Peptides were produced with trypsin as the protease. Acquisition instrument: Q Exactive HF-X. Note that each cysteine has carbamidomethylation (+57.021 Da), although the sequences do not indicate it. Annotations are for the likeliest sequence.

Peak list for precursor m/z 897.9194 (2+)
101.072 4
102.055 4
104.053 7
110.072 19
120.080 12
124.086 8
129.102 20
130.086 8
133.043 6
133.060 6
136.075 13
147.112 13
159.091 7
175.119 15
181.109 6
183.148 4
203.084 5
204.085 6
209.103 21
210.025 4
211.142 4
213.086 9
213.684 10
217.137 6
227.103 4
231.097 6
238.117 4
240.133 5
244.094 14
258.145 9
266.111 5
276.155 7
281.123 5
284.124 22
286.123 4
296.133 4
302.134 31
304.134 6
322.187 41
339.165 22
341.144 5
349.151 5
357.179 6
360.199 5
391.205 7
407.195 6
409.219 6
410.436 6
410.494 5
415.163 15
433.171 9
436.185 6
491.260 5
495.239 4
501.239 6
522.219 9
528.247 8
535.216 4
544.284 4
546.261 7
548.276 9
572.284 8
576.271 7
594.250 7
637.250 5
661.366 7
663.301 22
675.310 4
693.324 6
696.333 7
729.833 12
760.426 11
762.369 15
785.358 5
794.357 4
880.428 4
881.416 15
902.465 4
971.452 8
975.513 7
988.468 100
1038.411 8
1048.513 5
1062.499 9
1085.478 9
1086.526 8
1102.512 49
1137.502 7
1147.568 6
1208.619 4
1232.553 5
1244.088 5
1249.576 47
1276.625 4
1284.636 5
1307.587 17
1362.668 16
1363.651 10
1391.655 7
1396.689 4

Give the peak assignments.
y1 +R = 175.12, y3 +AN = 360.20, y5 +SE = 576.27, y6 +S = 663.30, y7 +V = 762.37, y9 +PE = 988.47, y10 +N = 1102.51, y11 +F = 1249.58, y12 +L = 1362.67, b2 +ET = 231.10, b3 +A = 302.13, b4 +M = 433.17, b5 +L = 546.26, b6 +F = 693.32, y9-NH3 = 971.45, y10-NH3 = 1085.48, y11-NH3 = 1232.55, b2-H2O = 213.09, b3-H2O = 284.12, b4-H2O = 415.16, b5-H2O = 528.25, b6-H2O = 675.31, a1 = 102.06, internal AM = 203.08, internal PE = 227.10, internal TAM-H2O = 286.12, internal TAM = 304.13, internal NPE = 341.14, imm(M) = 104.05, imm(F) = 120.08

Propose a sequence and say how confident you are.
{"ETAMLFNPEVSSEANR": "99%"}

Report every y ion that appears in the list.
y1, y3, y5, y6, y7, y9, y10, y11 and y12.

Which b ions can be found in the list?
b2, b3, b4, b5 and b6.